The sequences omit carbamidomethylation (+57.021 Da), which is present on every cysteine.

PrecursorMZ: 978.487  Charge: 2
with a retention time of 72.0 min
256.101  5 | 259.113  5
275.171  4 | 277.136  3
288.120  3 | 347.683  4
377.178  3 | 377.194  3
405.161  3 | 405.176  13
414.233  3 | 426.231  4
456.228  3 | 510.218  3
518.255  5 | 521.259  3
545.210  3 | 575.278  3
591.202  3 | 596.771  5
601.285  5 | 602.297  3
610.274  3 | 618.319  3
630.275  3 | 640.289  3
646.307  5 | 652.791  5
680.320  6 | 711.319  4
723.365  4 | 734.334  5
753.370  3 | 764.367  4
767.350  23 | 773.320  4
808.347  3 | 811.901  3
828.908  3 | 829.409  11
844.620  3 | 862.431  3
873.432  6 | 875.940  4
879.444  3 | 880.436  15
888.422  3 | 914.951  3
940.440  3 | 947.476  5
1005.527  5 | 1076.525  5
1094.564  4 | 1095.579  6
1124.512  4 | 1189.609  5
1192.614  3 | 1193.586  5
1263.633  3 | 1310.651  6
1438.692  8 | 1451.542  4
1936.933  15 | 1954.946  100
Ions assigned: y2+ +QK at 275.171; y5+ +EEF at 680.320; y6+ +S at 767.350; y7+ +I at 880.436; y9+ +TL at 1094.564; y11+ +SE at 1310.651; y12+ +Q at 1438.692; b3+ +FQE at 405.176; b4+ +L at 518.255; b5+ +Q at 646.307; b9+ at 1076.525; b10+ +I at 1189.609; y7-H2O+ at 862.431; b2-NH3+ at 259.113; a3+ at 377.178; a5+ at 618.319
Peptide call: FQELQSETLISEEFQK - fairly confident
PTMs: none
Molecular formula: C87H134N20O31
Calculated monoisotopic mass: 1954.9524 Da
Bonds covered: 8 of 15
Protein match: Prostatic acid phosphatase (ACP3, A6H730)
Location: 166-181

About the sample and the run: The sample derives from Bos taurus. Recorded for this sample: strain: Holstein (donor dams); material: pooled embryos; setting: developed in vivo; time: 8-12 cell stage. Proteins were subjected to digestion with trypsin. The peptides were measured on timsTOF Pro.